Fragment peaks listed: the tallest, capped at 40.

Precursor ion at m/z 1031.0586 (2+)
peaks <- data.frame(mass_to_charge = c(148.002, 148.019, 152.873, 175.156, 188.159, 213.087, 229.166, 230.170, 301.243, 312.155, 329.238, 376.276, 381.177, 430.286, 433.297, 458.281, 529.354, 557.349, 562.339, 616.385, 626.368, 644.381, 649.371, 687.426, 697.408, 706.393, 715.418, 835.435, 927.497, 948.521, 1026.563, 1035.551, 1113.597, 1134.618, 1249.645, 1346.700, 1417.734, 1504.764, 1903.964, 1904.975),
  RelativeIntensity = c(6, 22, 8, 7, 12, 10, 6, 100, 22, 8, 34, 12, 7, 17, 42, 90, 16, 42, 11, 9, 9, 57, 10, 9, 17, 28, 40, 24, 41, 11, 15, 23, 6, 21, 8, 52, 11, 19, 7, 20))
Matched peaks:
| m/z | ion |
|---|---|
| 376.276 | y_1 |
| 433.297 | y_2 |
| 562.339 | y_3 |
| 649.371 | y_4 |
| 706.393 | y_5 |
| 835.435 | y_6 |
| 948.521 | y_7 |
| 1035.551 | y_8 |
| 1134.618 | y_9 |
| 1249.645 | y_10 |
| 1346.700 | y_11 |
| 1417.734 | y_12 |
| 1504.764 | y_13 |
| 329.238 | b_1 |
| 458.281 | b_2 |
| 557.349 | b_3 |
| 644.381 | b_4 |
| 715.418 | b_5 |
| 927.497 | b_7 |
| 1026.563 | b_8 |
| 1113.597 | b_9 |
| 626.368 | b_4-H2O |
| 697.408 | b_5-H2O |
| 301.243 | a_1 |
| 430.286 | a_2 |
| 529.354 | a_3 |
| 616.385 | a_4 |
| 687.426 | a_5 |
| 213.087 | int. PD |
| 312.155 | int. PDV |
| 230.170 | cleaved tag |
Putative IDs:
1. (+229.16)-VEVSAPDVSIEGSEGK(+229.16) | 99%
Calculated monoisotopic mass: 2060.1043 Da
Precursor mass error: -0.8 ppm
Explained intensity: 90%
Cleavages seen: 15 of 15
Organism: Mus musculus
Precursor neutral mass: 2060.103 Da

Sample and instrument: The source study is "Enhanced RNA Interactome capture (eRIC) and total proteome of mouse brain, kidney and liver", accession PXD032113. Source species: Mus musculus. Experimental condition: strain: C57BL/6J; genotype: wild type. Digested with trypsin. Spectra were acquired on Orbitrap Fusion Lumos.